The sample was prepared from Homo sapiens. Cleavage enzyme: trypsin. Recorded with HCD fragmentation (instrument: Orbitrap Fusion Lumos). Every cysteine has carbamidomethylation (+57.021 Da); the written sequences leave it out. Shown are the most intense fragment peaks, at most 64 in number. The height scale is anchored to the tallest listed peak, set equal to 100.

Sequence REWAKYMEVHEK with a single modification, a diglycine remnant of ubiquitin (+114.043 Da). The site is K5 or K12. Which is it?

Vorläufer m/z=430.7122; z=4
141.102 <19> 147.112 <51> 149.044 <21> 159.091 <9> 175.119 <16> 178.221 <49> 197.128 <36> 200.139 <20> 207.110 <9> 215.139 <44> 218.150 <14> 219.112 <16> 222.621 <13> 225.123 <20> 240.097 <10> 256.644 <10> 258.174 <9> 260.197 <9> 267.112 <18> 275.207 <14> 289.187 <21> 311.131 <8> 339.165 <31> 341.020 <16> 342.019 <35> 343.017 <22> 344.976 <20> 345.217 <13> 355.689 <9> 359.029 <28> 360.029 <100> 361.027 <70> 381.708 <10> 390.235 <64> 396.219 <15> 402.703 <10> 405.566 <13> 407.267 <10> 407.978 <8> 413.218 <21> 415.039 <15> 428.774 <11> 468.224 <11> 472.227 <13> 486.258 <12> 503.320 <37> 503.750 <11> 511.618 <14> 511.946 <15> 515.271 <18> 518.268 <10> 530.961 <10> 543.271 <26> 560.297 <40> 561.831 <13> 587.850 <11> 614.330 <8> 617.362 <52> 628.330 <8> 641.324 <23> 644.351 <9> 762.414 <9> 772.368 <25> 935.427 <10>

It sits on K5: REWAK[GG]YMEVHEK. ion(s): y1 at 147.112, y5 at 641.324 and y6 at 772.368 | fits: K5 | does not fit: K12.

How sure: high, 99%
Marked peaks: y1 = 147.112, b4 = 543.271, y6 = 772.368, y5 = 641.324, y3 = 413.218, a4 = 515.271, b3 = 472.227, y7^2 = 468.224, y4^2 = 256.644, y7 = 935.427, imm(W) = 159.091, y3^2 = 207.110